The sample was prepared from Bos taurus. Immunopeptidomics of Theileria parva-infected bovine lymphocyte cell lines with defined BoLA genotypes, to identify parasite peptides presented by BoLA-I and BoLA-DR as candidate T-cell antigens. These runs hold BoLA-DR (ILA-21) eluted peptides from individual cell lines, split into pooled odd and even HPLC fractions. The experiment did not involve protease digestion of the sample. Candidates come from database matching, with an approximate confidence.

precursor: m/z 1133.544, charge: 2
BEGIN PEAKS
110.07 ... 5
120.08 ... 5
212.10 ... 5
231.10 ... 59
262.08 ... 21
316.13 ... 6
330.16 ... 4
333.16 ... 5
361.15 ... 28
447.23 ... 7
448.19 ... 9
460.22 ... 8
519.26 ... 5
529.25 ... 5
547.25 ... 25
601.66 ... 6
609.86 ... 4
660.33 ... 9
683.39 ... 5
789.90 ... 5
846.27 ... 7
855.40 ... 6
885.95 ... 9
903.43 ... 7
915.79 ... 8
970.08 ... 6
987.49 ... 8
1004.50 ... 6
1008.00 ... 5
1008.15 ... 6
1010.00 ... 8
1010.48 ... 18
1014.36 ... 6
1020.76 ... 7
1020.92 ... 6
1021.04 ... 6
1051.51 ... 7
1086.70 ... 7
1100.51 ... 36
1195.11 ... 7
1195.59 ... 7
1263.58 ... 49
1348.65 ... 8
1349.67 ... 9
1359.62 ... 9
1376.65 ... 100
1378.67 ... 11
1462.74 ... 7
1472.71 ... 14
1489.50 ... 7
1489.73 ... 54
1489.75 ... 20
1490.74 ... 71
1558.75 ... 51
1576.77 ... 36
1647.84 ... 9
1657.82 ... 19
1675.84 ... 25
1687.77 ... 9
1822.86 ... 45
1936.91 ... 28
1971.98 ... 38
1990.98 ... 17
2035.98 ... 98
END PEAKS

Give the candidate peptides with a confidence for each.
NPENQFRVDYILSVM(+15.99)NVPD, probability 99%

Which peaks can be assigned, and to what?
y2 (231.10), y3 (330.16), b2 (212.10), b9 (1100.51), b10 (1263.58), b11 (1376.65), b12 (1489.75), b13 (1576.77), b14 (1675.84), b15 (1822.86), b16 (1936.91), b17 (2035.98), y17-CH4SO (1990.98), b11-NH3 (1359.62), b12-NH3 (1472.71), b13-H2O (1558.75), b14-H2O (1657.82), b15-NH3^2 (903.43), b17-CH4SO (1971.98), a11 (1348.65), a14 (1647.84), int(M(+15.99)N) (262.08), int(VM(+15.99)N) (361.15), int(LSVM(+15.99)) (447.23), int(SVM(+15.99)N) (448.19), int(VM(+15.99)NV) (460.22), immonium F (120.08), a11 M+1 (1349.67)

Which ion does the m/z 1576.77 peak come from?
Assignment for m/z 1576.77: b13, i.e. the first 13 residues (NPENQFRVDYILS), charge 1+.

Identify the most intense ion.
m/z 1376.65 is identified as b11, representing the first 11 residues (NPENQFRVDYI), charge 1+.